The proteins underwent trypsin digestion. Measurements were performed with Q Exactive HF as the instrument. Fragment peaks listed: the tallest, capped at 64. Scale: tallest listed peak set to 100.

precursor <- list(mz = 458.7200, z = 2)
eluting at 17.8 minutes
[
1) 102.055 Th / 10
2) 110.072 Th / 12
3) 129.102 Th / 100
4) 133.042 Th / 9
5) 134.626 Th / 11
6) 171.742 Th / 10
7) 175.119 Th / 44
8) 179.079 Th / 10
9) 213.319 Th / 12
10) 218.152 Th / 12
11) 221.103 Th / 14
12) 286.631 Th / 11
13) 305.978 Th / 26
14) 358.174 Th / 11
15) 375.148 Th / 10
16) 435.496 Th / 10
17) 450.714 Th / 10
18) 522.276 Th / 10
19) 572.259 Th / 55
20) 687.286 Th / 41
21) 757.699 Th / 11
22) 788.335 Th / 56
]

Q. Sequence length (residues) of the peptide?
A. Peptide length = 7 residues.

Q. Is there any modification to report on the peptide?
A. No, none.

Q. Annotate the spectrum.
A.
m/z 102.06: imm. E
m/z 110.07: imm. H
m/z 175.12: y1
m/z 286.63: y4^2
m/z 572.26: y4
m/z 687.29: y5
m/z 788.34: y6

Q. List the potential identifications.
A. KTDHMER
Confidence in the match: 99%